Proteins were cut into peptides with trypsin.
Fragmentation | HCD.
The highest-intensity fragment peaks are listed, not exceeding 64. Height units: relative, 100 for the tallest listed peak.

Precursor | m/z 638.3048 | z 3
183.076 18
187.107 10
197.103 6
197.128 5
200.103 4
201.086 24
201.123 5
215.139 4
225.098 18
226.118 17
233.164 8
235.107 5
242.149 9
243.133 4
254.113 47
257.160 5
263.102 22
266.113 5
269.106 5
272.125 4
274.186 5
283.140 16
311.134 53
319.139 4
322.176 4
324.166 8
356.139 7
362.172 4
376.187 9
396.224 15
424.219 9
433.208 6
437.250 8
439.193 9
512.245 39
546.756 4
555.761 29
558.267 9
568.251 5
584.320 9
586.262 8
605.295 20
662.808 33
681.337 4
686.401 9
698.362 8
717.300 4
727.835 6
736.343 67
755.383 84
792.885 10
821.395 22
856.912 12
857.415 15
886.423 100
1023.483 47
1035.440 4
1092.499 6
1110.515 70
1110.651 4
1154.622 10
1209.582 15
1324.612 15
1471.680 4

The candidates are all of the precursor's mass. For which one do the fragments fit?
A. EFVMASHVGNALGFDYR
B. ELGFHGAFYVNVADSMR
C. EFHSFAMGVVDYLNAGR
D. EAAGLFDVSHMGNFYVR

Best fit: D
b and y ions matched in the spectrum: 1 for A, 2 for B, 0 for C and 21 for D.

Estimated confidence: 99%
Marked peaks: 183.076 b2-H2O+; 187.107 VS internal; 197.103 SH-CO internal; 200.103 AAG internal; 201.086 b2+; 225.098 SH internal; 235.107 FD-CO internal; 242.149 AGL internal; 254.113 b3-H2O+; 257.160 y2-NH3+; 263.102 FD internal; 269.106 HM internal; 272.125 b3+; 274.186 y2+; 311.134 b4-H2O+; 319.139 GNF internal; 324.166 VSH internal; 356.139 SHM internal; 362.172 FDV internal; 376.187 LFD internal; 424.219 b5-H2O+; 433.208 GLFD internal; 437.250 y3+; 439.193 DVSH internal; 512.245 y8++; 546.756 y9-H2O++; 555.761 y9++; 584.320 y4+; 605.295 y10++; 662.808 y11++; 681.337 y5-NH3+; 698.362 y5+; 727.835 y12-NH3++; 736.343 y12++; 755.383 y6+; 792.885 y13++; 821.395 y14++; 856.912 y15++; 857.415 y15++ isotope; 886.423 y7+; 1023.483 y8+; 1092.499 y9-H2O+; 1110.515 y9+; 1209.582 y10+; 1324.612 y11+; 1471.680 y12+